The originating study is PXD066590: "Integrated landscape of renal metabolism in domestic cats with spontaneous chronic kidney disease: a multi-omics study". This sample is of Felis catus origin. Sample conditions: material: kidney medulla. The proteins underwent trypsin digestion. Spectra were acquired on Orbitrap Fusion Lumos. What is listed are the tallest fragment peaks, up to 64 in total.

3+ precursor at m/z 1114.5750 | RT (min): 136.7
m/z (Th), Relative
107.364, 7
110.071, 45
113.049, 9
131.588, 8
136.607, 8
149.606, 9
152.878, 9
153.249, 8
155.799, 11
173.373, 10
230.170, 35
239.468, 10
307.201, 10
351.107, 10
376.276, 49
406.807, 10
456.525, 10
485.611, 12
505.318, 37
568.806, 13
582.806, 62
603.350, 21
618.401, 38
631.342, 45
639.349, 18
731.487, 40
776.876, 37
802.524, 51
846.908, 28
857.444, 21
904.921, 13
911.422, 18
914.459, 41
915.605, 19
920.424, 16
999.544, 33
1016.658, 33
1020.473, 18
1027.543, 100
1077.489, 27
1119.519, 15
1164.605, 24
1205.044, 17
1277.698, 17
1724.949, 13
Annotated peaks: 376.276: y1+ +K(tmt), 505.318: y2+ +E, 618.401: y3+ +L, 731.487: y4+ +L, 802.524: y5+ +A, 915.605: y6+ +L, 1016.658: y7+ +T, 631.342: b3+ +(tmt)-LC(cam)Q, 857.444: b5+ +PE, 914.459: b6+ +G, 1027.543: b7+ +I, 1164.605: b8+ +H, 582.806: b8++, 1277.698: b9+ +I, 639.349: b9++, 776.876: b11++ +C(cam)D, 920.424: b14++ +GTE, 1020.473: b16++ +AE, 1077.489: b17++ +N, 846.908: b13-H2O++, 911.422: b14-H2O++, 1205.044: b20-H2O++, 603.350: a3+, 999.544: a7+, 110.071: imm H, 230.170: cleaved tag
Peptide matches:
1) (tmt)-LC(cam)QPEGIHIC(cam)DGTEAENTATLALLEK(tmt) | 99%
Calculated mass: 3340.7049 Da
Precursor mass error: -0.5 ppm
Matched intensity: 82%
Protein match: phosphoenolpyruvate carboxykinase (GTP) (PCK2, A0ABI7ZXR9)
Location: 54-79
Observed mass: 3340.703 Da
Order not shown by the fragments: L1-Q3, P4-E5, C10-D11, G12-E14, A15-E16, T18-A19